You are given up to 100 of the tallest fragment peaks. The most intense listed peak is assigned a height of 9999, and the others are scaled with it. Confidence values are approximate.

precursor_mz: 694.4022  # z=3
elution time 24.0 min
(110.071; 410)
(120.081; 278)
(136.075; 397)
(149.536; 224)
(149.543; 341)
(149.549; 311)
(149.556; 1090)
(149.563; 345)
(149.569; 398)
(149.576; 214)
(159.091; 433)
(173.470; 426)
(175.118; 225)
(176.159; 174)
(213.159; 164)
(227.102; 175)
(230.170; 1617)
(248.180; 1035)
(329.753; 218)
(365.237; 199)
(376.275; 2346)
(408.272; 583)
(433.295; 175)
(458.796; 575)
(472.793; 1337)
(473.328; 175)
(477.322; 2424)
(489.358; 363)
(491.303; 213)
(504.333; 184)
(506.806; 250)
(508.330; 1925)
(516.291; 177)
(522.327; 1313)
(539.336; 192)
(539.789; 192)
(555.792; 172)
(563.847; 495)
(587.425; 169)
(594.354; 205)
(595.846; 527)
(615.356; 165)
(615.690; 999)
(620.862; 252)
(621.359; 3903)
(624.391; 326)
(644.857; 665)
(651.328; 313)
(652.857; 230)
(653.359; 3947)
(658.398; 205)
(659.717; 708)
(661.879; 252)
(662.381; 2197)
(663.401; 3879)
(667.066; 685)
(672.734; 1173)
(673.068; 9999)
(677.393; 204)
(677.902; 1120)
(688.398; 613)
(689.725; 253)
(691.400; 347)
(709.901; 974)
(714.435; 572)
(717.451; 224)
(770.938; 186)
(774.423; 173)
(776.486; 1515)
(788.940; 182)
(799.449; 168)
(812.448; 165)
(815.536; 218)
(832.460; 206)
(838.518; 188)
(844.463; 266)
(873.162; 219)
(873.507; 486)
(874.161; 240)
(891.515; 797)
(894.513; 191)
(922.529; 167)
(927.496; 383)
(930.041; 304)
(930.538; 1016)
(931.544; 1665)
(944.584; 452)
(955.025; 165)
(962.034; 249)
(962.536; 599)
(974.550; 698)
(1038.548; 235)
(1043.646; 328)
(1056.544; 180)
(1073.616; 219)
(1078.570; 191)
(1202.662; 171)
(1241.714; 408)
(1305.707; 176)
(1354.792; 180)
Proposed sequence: [TMT6plex]-K[TMT6plex]VEEVM[Oxidation]DIWTK[TMT6plex]
Confidence in the match: secure, 99%
Alternative assignments: none found
Formula: C86[13C]12H160N17[15N]3O26S | Calculated mass: 2080.1847 Da | Bonds covered: 9 of 10 | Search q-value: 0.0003 | Protein match: Aminopeptidase (CTHT_0067310, G0SGR7) | Organism: Chaetomium thermophilum | Residues whose order the peaks leave open: V2-E3
Peaks accounted for: 673.068 -> precursor-CH4SO^3 | 653.359 -> b7^2 | 663.401 -> y3 | 477.322 -> y2 | 376.275 -> y1 | 230.170 -> cleaved tag | 776.486 -> y4 | 472.793 -> b4^2 | 522.327 -> b5^2 | 709.901 -> b8^2 | 891.515 -> y5 | 974.550 -> y6-CH4SO | 688.398 -> precursor-H2O^3 | 408.272 -> b3^2 | 595.846 -> b6^2 | 873.507 -> y5-H2O | 944.584 -> b4 | 159.091 -> immonium W | 1241.714 -> b7-CH4SO | 1043.646 -> b5 | 844.463 -> b10-H2O^2 | 1038.548 -> y6 | 1073.616 -> y7-CH4SO | 815.536 -> b3 | 1354.792 -> b8-CH4SO | 1305.707 -> b7 | 1202.662 -> y8-CH4SO | 587.425 -> b1

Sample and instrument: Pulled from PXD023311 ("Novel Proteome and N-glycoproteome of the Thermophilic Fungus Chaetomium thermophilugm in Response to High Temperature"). Organism of origin: Thermochaetoides thermophila. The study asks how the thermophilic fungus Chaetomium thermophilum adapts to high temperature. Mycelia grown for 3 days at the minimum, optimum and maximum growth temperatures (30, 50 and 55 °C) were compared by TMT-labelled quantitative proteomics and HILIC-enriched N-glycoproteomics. The sample: strain: CGMCC 3.17990; material: mycelium; medium: CCM medium; time: 3 days growth; temperature: 30, 50 and 55 °C mixed in one TMT set; fraction: 7. Proteins were subjected to digestion with trypsin. Spectra were acquired by HCD fragmentation; the instrument was Q Exactive Plus.